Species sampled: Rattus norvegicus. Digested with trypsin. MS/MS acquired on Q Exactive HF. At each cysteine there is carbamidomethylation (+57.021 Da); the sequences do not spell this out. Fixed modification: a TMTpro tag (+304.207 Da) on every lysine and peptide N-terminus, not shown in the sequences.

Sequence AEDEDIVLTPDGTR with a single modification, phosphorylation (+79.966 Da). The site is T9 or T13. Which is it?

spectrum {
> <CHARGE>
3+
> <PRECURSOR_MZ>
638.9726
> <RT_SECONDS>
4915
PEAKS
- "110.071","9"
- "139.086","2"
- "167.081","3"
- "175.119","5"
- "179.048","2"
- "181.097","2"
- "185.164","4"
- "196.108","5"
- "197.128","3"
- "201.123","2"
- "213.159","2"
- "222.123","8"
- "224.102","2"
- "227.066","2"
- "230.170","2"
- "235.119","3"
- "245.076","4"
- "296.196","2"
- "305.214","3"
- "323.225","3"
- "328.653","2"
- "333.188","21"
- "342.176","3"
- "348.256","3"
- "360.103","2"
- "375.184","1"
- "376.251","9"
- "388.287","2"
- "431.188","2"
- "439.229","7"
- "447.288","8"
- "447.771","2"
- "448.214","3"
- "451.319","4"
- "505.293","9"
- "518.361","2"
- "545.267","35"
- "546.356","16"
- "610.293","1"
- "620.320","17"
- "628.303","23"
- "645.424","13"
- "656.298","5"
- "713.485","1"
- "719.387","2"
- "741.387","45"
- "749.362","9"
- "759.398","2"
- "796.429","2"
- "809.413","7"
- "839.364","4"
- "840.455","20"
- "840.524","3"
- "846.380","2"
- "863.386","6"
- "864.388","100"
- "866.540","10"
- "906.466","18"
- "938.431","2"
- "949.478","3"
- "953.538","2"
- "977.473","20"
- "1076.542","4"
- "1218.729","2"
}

The residue carrying it is T9: AEDEDIVLT[Phospho]PDGTR. Evidence: y3 at 333.188, y4 at 448.214 and y5 at 545.267. Fits T9. Does not fit T13.

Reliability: very high
Explained peaks:
  175.12 y1 +R
  333.19 y3 +GT
  448.21 y4 +D
  545.27 y5 +P
  839.36 y7 +LT[Phospho]
  938.43 y8 +V
  376.25 b1 +A
  505.29 b2 +E
  620.32 b3 +D
  749.36 b4 +E
  864.39 b5 +D
  977.47 b6 +I
  1076.54 b7 +V
  431.19 y4-NH3
  628.30 y6-H3PO4
  741.39 y7-H3PO4
  840.46 y8-H3PO4
  953.54 y9-H3PO4
  846.38 b5-H2O
  348.26 a1
  949.48 a6
  185.16 internal-IV-CO
  213.16 internal-IV
  227.07 internal-ED-H2O
  245.08 internal-ED
  360.10 internal-DED
  305.21 cleaved tag